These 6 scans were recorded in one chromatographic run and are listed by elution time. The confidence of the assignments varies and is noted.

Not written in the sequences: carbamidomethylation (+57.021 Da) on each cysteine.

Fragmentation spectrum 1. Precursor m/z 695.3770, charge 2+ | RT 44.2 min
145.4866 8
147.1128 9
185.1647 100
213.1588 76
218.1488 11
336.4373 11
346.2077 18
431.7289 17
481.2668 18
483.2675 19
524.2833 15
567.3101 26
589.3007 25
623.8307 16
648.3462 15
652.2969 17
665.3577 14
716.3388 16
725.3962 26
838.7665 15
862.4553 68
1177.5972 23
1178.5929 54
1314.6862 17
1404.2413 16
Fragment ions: y1+ (147.1128) | a2+ (185.1647) | b2+ (213.1588) | y2+ (218.1488) | y3+ (346.2077) | y7++ (431.7289) | y8++ (481.2668) | y4+ (483.2675) | y10++ (589.3007) | b6+ (665.3577) | y6+ (725.3962) | y7+ (862.4553) | y10+ (1177.5972)
Top hit: VITDVHEIHQAK (prob. 99%)
Modified residues: none
Protein's organism: Bdellovibrio bacteriovorus
Precursor neutral mass: 1388.739 Da

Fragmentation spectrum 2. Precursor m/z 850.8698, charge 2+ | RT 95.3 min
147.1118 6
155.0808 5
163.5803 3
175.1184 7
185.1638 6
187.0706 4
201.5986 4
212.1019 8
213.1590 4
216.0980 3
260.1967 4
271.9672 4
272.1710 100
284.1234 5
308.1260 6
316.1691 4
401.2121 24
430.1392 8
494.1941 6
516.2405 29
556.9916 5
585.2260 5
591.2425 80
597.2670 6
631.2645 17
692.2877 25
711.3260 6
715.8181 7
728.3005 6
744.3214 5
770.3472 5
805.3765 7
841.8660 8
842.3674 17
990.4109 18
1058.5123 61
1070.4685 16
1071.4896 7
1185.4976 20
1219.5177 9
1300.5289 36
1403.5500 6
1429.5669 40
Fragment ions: no assignments
Top hit: not identified
Precursor neutral mass: 1699.725 Da

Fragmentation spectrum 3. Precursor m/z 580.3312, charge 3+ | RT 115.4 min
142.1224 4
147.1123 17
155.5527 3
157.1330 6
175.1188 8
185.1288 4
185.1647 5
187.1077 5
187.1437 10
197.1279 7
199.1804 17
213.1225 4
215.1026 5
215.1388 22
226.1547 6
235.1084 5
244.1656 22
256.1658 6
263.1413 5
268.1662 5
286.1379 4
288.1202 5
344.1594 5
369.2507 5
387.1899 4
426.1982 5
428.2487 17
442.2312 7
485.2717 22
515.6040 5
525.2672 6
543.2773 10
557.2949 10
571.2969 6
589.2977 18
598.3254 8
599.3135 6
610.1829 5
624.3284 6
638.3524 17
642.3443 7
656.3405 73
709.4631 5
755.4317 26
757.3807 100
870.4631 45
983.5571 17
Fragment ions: y1+ (147.1123) | internal DV-CO (187.1077) | a2+ (187.1437) | b2-H2O+ (197.1279) | internal DV (215.1026) | b2+ (215.1388) | y2-H2O+ (226.1547) | y2+ (244.1656) | internal VGV (256.1658) | b3-H2O+ (268.1662) | internal ADV (286.1379) | internal TAD (288.1202) | internal GVVL (369.2507) | internal TADV (387.1899) | y4+ (428.2487) | y5+ (485.2717) | b6+ (557.2949) | y6+ (599.3135) | b7-H2O+ (638.3524) | y7+ (656.3405) | b8+ (755.4317) | y8+ (757.3807) | y9+ (870.4631) | y10+ (983.5571)
Top hit: ITADVGVVLITGNGPSPK picked at isotope +1 (prob. 65%) or ITADVGVVIITGNGPSPK picked at isotope +1 (prob. 30%)
Leucine and isoleucine cannot be told apart here.
Precursor neutral mass: 1737.972 Da (M+1 peak)

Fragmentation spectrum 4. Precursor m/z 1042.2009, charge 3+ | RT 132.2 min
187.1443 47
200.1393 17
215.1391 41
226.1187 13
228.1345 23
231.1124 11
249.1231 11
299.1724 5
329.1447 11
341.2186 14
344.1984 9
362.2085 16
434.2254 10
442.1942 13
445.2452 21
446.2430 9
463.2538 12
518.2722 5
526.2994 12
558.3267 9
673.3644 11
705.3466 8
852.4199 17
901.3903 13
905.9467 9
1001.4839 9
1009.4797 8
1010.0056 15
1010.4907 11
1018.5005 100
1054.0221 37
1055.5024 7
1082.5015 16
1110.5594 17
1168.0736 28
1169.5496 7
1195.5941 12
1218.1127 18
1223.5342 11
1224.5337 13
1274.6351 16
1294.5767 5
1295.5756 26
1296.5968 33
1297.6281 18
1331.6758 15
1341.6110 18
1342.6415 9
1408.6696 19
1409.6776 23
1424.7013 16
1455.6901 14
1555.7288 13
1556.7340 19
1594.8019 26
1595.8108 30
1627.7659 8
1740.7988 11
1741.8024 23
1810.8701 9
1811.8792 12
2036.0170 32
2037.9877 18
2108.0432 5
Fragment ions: a2+ (187.1443) | internal LN-CO (200.1393) | b2+ (215.1391) | internal PQ (226.1187) | internal LN (228.1345) | internal FT-H2O (231.1124) | internal FT (249.1231) | internal GLQ (299.1724) | internal NVD (329.1447) | b3-H2O+ (344.1984) | b3+ (362.2085) | y4+ (434.2254) | internal PQTD (442.1942) | b4-H2O+ (445.2452) | b4+ (463.2538) | b5-H2O+ (558.3267) | b6-NH3+ (673.3644) | y6+ (705.3466) | y7+ (852.4199) | y16++ (905.9467) | y18-H2O++ (1009.4797) | y18++ (1018.5005) | y19++ (1054.0221) | y9+ (1082.5015) | y20++ (1110.5594) | y21++ (1168.0736) | y10+ (1195.5941) | y23++ (1274.6351) | y12+ (1424.7013) | y14+ (1594.8019) | y14+ isotope (1595.8108) | y16+ (1810.8701) | y16+ isotope (1811.8792) | y18+ (2036.0170)
Top hit: TLFTLNVDLAPQTDGLQTLTEFRDTEGK picked at isotope +1 (prob. 98%)
Modified residues: none
Protein's organism: Bdellovibrio bacteriovorus
Precursor neutral mass: 3123.581 Da (M+1 peak)

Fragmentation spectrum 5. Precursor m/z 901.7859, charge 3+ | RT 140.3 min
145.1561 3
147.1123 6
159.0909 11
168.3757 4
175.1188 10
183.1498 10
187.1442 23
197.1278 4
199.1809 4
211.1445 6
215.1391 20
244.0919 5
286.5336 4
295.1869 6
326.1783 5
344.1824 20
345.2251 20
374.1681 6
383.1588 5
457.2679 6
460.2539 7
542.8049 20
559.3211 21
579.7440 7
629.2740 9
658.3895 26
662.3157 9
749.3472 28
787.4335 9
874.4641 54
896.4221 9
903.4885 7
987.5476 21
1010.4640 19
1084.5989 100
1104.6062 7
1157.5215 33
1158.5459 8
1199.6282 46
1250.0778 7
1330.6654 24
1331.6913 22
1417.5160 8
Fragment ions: y1+ (175.1188) | internal PL-CO (183.1498) | a2+ (187.1442) | b2-H2O+ (197.1278) | internal PL (211.1445) | b2+ (215.1391) | b3+ (344.1824) | y3+ (345.2251) | b4+ (457.2679) | y4+ (460.2539) | y10++ (542.8049) | y5+ (559.3211) | y6+ (658.3895) | y7+ (787.4335) | y8+ (874.4641) | y9+ (987.5476) | y10+ (1084.5989) | y11+ (1199.6282) | y12+ (1330.6654)
Top hit: TIEITSSQVN[Deamidated]DALMDPLSEVVDAVR (prob. 65%) or TIEITSSQ[Deamidated]VNDALMDPLSEVVDAVR (prob. 15%) or TIEITSSQVNDALMDPLSEVVDAVR picked at isotope +1 (prob. 5%)
The 1 Da shift has two readings: isotope or deamidation.
Protein's organism: Bdellovibrio bacteriovorus
Precursor neutral mass: 2702.336 Da

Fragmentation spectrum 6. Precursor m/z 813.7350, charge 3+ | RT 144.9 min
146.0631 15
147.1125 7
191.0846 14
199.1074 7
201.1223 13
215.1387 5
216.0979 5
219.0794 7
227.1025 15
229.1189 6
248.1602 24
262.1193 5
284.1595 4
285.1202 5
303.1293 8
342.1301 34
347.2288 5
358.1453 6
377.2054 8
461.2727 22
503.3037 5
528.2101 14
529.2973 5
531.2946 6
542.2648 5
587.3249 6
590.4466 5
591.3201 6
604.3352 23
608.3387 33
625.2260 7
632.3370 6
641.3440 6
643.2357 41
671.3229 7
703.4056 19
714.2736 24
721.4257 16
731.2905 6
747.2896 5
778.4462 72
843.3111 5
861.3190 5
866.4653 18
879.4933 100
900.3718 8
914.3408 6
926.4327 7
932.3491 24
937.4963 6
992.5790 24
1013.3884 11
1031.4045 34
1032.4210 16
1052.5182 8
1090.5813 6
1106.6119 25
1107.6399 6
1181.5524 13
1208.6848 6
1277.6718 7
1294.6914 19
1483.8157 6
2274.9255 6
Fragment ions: y1+ (147.1125) | a2+ (191.0846) | internal PE-CO (199.1074) | internal IS (201.1223) | internal LT (215.1387) | internal TN (216.0979) | b2+ (219.0794) | internal PE (227.1025) | y2+ (248.1602) | internal FN (262.1193) | internal STN-H2O (285.1202) | internal STN (303.1293) | internal PED (342.1301) | y3+ (347.2288) | y4+ (461.2727) | internal PEDW (528.2101) | y5-NH3+ (591.3201) | y11++ (604.3352) | y5+ (608.3387) | internal PEDWD (643.2357) | y6-H2O+ (703.4056) | internal PEDWDA (714.2736) | y6+ (721.4257) | y7+ (778.4462) | b7+ (861.3190) | y8+ (879.4933) | b8-H2O+ (914.3408) | b8+ (932.3491) | y9+ (992.5790) | b9-H2O+ (1013.3884) | b9+ (1031.4045) | y10+ (1106.6119) | y12-NH3+ (1277.6718) | y12+ (1294.6914)
Top hit: MSPEDWDAVISTNLTGLFNVTK picked at isotope +1 (prob. 99%)
Modified residues: none
Protein's organism: Bdellovibrio bacteriovorus
Precursor neutral mass: 2438.183 Da (M+1 peak)

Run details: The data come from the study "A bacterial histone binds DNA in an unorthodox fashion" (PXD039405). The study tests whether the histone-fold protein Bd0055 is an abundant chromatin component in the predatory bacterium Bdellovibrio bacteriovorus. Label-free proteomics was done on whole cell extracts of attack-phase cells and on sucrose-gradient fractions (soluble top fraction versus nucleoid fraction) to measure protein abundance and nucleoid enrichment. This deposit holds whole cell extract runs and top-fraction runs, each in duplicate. Enzyme: trypsin. Note that fragmentation was by HCD.